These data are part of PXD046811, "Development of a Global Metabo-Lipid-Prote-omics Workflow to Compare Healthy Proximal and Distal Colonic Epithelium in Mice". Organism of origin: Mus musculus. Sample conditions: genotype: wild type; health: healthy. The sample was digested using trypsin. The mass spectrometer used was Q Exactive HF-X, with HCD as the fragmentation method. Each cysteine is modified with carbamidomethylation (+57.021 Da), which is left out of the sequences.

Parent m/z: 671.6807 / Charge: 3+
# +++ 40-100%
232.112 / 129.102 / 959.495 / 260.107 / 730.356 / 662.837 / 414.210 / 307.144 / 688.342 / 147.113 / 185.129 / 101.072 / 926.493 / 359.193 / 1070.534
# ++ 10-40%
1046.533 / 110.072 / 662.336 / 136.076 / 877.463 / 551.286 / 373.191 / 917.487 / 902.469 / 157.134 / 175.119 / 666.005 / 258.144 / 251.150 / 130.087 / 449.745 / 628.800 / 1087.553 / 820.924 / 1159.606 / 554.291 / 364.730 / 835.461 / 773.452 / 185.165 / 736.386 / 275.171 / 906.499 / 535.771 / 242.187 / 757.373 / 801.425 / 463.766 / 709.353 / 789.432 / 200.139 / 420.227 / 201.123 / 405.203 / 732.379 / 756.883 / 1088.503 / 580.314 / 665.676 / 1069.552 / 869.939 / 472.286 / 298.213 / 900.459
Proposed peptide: CVLKGDGPVQGTIHFEQK
Posterior probability: 0.99
Intensity explained: 60%
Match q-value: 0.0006
Protein match: Superoxide dismutase [Cu-Zn] (Sod1, P08228)
Organism: Mus musculus
Neutral mass: 2012.020 Da
Marked peaks: 101.072 (immonium Q) | 110.072 (immonium H) | 129.102 (y1-H2O) | 130.087 (y1-NH3) | 147.113 (y1) | 232.112 (a2) | 242.187 (LK internal) | 251.150 (IH internal) | 258.144 (y2-NH3) | 260.107 (b2) | 275.171 (y2) | 373.191 (b3) | 405.203 (b8-H2O++) | 414.210 (b8++) | 535.771 (y9-NH3++) | 551.286 (y4) | 662.336 (y12-NH3++) | 662.837 (y12-NH3++ isotope) | 665.676 (prec-H2O+++) | 666.005 (prec-NH3+++) | 688.342 (y5) | 730.356 (b7) | 756.883 (y14++) | 801.425 (y6) | 820.924 (y15++) | 869.939 (b16++) | 877.463 (y16++) | 902.469 (y7) | 959.495 (y8) | 1069.552 (y9-H2O) | 1070.534 (y9-NH3) | 1087.553 (y9)